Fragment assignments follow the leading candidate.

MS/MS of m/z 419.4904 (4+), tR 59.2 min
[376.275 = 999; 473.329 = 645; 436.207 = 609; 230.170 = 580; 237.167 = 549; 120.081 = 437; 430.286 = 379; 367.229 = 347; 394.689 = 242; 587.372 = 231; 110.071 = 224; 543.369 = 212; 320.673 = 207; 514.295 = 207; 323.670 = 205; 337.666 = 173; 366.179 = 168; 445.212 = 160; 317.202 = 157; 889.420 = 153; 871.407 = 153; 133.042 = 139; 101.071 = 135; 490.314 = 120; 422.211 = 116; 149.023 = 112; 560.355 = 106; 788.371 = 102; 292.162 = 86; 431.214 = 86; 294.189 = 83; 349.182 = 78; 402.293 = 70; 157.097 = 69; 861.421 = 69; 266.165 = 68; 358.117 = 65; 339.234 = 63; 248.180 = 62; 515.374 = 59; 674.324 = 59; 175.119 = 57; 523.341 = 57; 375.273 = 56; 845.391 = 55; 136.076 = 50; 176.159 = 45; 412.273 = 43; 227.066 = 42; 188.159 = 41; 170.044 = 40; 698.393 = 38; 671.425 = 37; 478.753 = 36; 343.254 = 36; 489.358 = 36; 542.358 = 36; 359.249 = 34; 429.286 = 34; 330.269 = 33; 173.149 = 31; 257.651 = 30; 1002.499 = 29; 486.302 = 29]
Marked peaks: y1 376.28; y2 473.33; b6-H2O 2+ 436.21; whole tag 230.17; y2 2+ 237.17; imm(F) 120.08; b1 367.23; b5 2+ 394.69; imm(H) 110.07; b2 514.30; b3 2+ 337.67; b4 2+ 366.18; b6 2+ 445.21; b6 889.42; b6-H2O 871.41; imm(C(cam)) 133.04; y3 560.36; b5 788.37; a6 861.42; a1 339.23; b3 674.32; y1-NH3 359.25; b2 2+ 257.65; b7 1002.50; a2 486.30
Proposed peptide: [TMT6plex]-HFC[Carbamidomethyl]GGTLISPK[TMT6plex], confident, 99%
Modified residues: a TMT 6/10/11-plex tag on the N-terminus, carbamidomethylation on C3 and a TMT 6/10/11-plex tag on K11
Share of listed intensity explained: 65%
Cleavages seen: 10 of 10
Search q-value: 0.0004
Organism: Bos taurus
Precursor neutral mass: 1673.932 Da

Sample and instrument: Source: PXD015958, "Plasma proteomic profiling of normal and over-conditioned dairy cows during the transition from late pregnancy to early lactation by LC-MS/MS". Organism of origin: Bos taurus. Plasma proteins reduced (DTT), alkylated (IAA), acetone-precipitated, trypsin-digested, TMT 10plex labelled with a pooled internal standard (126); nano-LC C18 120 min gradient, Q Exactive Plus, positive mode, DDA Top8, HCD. Sample details: strain: Holstein; material: blood plasma. Peptides were generated by digestion with trypsin. MS used: Q Exactive Plus.